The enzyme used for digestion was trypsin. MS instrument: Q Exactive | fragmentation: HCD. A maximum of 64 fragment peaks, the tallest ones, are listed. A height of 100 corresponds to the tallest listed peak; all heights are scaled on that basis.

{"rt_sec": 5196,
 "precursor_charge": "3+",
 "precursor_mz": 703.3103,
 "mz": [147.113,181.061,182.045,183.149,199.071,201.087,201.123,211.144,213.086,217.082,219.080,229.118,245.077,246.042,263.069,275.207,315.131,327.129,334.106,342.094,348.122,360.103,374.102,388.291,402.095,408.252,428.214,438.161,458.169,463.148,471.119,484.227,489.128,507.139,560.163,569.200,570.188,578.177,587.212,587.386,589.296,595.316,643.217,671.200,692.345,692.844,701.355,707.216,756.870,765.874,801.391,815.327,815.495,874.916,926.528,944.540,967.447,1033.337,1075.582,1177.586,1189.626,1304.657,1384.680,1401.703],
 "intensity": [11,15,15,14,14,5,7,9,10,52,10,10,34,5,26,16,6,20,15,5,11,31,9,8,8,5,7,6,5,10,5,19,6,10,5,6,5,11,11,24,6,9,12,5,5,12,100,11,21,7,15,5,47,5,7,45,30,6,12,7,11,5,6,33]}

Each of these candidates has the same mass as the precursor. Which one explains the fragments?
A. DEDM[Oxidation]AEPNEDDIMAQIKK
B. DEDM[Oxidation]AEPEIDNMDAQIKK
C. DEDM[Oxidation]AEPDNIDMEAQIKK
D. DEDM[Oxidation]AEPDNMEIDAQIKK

Pick D, DEDM[Oxidation]AEPDNMEIDAQIKK. Tally of matched b and y ions: 15 for A, 15 for B, 19 for C and 22 for D.

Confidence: secure, 99%
Identified fragments: 147.113 [y1], 275.207 [y2], 388.291 [y3], 587.386 [y5], 815.495 [y7], 408.252 [y7++], 944.540 [y8], 1075.582 [y9], 1189.626 [y10], 595.316 [y10++], 1304.657 [y11], 1401.703 [y12], 701.355 [y12++], 765.874 [y13++], 801.391 [y14++], 874.916 [y15++], 245.077 [b2], 360.103 [b3], 507.139 [b4], 578.177 [b5], 707.216 [b6], 1033.337 [b9], 926.528 [y8-H2O], 1384.680 [y12-NH3], 692.345 [y12-H2O++], 692.844 [y12-NH3++], 756.870 [y13-H2O++], 342.094 [b3-H2O], 489.128 [b4-H2O], 560.163 [b5-H2O], 643.217 [b6-CH4SO], 217.082 [a2], 201.087 [int(AE)], 201.123 [int(ID-CO)], 213.086 [int(PD)], 219.080 [int(M[Oxidation]A)], 229.118 [int(ID)], 263.069 [int(DM[Oxidation])], 315.131 [int(DAQ)], 327.129 [int(PDN)], 334.106 [int(DM[Oxidation]A)], 348.122 [int(M[Oxidation]AE)], 428.214 [int(IDAQ)], 458.169 [int(PDNM)], 463.148 [int(EDM[Oxidation]A)], 587.212 [int(PDNME)]